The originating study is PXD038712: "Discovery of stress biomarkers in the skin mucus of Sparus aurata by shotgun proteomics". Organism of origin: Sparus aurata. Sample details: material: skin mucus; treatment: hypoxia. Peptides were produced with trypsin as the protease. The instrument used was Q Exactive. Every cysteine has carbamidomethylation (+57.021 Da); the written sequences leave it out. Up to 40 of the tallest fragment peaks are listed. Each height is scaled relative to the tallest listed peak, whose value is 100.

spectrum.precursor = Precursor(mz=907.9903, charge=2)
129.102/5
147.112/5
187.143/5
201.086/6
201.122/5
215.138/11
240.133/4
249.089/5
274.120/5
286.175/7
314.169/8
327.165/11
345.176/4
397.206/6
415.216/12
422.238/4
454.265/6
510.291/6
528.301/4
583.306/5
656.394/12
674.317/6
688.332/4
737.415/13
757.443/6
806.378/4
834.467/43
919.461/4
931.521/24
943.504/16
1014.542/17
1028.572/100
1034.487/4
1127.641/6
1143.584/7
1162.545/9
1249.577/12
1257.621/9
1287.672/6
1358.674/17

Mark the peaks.
y1-H2O: 129.102
y1: 147.112
a2: 187.143
internal AE: 201.086
b2: 215.138
internal IC: 274.120
b3: 286.175
internal LAE: 314.169
b4-H2O: 397.206
b4: 415.216
b5-H2O: 510.291
b5: 528.301
b6: 688.332
y7: 737.415
y8: 834.467
y9: 931.521
y10: 1028.572
y11: 1127.641
y12: 1287.672

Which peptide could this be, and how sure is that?
TLAEICVPPPPPTPTPK
Estimated confidence: near certain
Lower-ranked matches: none

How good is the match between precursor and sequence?
The expected m/z is 907.9897, making the error +0.7 ppm.

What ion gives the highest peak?
m/z 1028.572 is y10: the last 10 residues (PPPPPTPTPK), charge 1+.

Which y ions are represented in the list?
y1, y7, y8, y9, y10, y11 and y12.

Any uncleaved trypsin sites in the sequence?
No site was missed.